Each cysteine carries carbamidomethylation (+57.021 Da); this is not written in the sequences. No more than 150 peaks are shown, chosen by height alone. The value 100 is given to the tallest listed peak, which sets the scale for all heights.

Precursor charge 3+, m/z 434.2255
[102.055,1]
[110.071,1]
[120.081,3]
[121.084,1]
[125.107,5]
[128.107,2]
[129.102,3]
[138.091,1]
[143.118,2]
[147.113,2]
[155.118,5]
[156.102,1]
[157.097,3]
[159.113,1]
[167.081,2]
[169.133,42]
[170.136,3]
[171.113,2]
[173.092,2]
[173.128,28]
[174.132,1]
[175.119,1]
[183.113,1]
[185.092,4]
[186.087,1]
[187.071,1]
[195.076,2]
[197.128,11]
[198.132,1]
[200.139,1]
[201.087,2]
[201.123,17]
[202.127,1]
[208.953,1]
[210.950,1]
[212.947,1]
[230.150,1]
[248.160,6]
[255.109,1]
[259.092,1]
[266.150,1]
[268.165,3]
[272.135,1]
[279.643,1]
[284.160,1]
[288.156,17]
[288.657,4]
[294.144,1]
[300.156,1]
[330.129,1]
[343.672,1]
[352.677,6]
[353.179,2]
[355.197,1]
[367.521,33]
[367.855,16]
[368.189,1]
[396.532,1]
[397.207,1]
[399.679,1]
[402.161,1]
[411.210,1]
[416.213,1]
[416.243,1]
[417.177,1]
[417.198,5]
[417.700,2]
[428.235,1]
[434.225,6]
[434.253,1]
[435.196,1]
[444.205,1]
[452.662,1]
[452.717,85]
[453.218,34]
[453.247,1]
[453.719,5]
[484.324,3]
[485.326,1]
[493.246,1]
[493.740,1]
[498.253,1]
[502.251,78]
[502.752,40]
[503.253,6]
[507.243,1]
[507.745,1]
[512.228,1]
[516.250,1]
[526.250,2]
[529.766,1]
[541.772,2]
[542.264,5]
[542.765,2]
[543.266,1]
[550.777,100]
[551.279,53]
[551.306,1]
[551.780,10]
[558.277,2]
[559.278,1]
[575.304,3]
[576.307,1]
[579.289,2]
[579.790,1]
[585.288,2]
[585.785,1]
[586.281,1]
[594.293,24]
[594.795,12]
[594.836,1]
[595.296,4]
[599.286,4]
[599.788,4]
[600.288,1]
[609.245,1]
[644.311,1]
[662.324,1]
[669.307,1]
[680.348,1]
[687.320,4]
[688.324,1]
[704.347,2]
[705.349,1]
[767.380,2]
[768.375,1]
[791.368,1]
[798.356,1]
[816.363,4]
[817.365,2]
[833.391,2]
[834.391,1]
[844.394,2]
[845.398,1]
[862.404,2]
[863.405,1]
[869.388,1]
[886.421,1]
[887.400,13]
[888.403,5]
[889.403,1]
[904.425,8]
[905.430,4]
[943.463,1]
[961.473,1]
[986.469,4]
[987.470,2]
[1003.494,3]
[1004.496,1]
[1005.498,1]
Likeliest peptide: LSPVAEEFRD(-18.01)R (90%)
Modifications: dehydration on D10
Calculated mass: 1299.6571 Da
Precursor error: -1.9 ppm
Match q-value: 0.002
Residues the ladder does not order: none
Interpreted peaks: imm(E) at 102.055, imm(F) at 120.081, imm(F) 13C at 121.084, internal VA-CO at 143.118, internal SP-CO at 157.097, internal SP-H2O at 167.081, internal PV-CO at 169.133, internal PV-CO 13C at 170.136, internal VA at 171.113, internal AE-CO at 173.092, a(2) at 173.128, a(2) 13C at 174.132, y(1) at 175.119, b(2)-H2O at 183.113, internal SP at 185.092, internal PV at 197.128, internal PV 13C at 198.132, internal AE at 201.087, b(2) at 201.123, b(2) 13C at 202.127, y(2)-NH3 at 255.109, internal EE at 259.092, internal SPV-H2O at 266.150, internal PVA at 268.165, y(2) at 272.135, y(4)-NH3 2+ at 279.643, internal SPV at 284.160, y(4) 2+ at 288.156, y(4) 2+ 13C at 288.657, internal VAE at 300.156, internal AEE at 330.129, y(5)-H2O 2+ at 343.672, y(5) 2+ at 352.677, y(5) 2+ 13C at 353.179, internal SPVA at 355.197, y(9) 3+ at 367.521, y(9) 3+ 13C at 367.855, y(9) 3+ 13C2 at 368.189, y(10) 3+ at 396.532, internal PVAE at 397.207, y(3)-NH3 at 411.210, y(6) 2+ at 417.198, y(6) 2+ 13C at 417.700, y(3) at 428.235, prec 3+ at 434.225, y(7)-NH3 2+ at 444.205, y(7) 2+ at 452.717, y(7) 2+ 13C at 453.218, y(7) 2+ 13C2 at 453.719, y(8)-H2O 2+ at 493.246, y(8)-NH3 2+ at 493.740, y(8) 2+ at 502.251, y(8) 2+ 13C at 502.752, y(8) 2+ 13C2 at 503.253, internal PVAEE at 526.250, y(9)-H2O 2+ at 541.772, y(9)-NH3 2+ at 542.264, y(9)-NH3 2+ 13C at 542.765, y(9)-NH3 2+ 13C2 at 543.266, y(9) 2+ at 550.777, y(9) 2+ 13C at 551.279, y(9) 2+ 13C2 at 551.780, y(4)-NH3 at 558.277, y(4)-NH3 13C at 559.278, y(4) at 575.304, y(4) 13C at 576.307, y(10)-H2O 2+ at 585.288, y(10)-H2O 2+ 13C at 585.785, y(10)-H2O 2+ 13C2 at 586.281, y(10) 2+ at 594.293, y(10) 2+ 13C at 594.795, y(10) 2+ 13C2 at 595.296, y(5)-NH3 at 687.320, y(5)-NH3 13C at 688.324, y(5) at 704.347, y(5) 13C at 705.349, y(6)-NH3 at 816.363, y(6)-NH3 13C at 817.365, y(6) at 833.391, y(6) 13C at 834.391, y(7)-H2O at 886.421, y(7)-NH3 at 887.400, y(7)-NH3 13C at 888.403, y(7)-NH3 13C2 at 889.403, y(7) at 904.425, y(7) 13C at 905.430, y(8)-NH3 at 986.469, y(8)-NH3 13C at 987.470, y(8) at 1003.494, y(8) 13C at 1004.496, y(8) 13C2 at 1005.498

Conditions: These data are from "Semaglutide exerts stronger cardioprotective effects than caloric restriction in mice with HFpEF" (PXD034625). Taxonomy: Mus musculus. Sample details: material: blood plasma. Enzyme: trypsin. Fragmentation type: HCD.